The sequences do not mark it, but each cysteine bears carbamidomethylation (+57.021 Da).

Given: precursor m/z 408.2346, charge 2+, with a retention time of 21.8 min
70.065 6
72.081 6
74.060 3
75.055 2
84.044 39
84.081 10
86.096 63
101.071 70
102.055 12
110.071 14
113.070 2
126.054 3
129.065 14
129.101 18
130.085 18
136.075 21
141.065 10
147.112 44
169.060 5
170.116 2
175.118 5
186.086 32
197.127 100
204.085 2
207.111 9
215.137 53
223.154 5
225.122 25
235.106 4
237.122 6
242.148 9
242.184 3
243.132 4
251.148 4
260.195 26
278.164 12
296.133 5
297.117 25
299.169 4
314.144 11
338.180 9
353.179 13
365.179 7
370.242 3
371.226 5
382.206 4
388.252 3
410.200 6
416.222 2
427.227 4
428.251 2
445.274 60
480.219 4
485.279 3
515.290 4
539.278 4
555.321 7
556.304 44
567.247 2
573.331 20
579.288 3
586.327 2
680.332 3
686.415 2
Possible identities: {"ELQGQIK": "secure"}
Molecular formula: C35H62N10O12 | Matched intensity: 65% | Bond coverage: 6 of 6 | Residues whose order the peaks leave open: none
Annotation:
E-H2O immonium 84.044
K-NH3 immonium 84.081
L/I immonium 86.096
Q immonium 101.071
a1 102.055
y1-H2O 129.101
y1-NH3 130.085
y1 147.112
internal QG 186.086
a2 215.137
b2-H2O 225.122
internal LQ 242.148
y2-H2O 242.184
b2 243.132
y2 260.195
internal LQG 299.169
internal QGQ 314.144
b3-H2O 353.179
y3-H2O 370.242
y3-NH3 371.226
y3 388.252
b4-H2O 410.200
internal LQGQ 427.227
y4-NH3 428.251
y4 445.274
y5-NH3 556.304
y5 573.331
y6 686.415

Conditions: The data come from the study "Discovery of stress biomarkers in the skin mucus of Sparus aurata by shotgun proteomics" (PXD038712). The sample derives from Sparus aurata. Sample conditions: material: skin mucus; treatment: hypoxia. Proteins were cut into peptides with trypsin. Analysis was carried out on Q Exactive.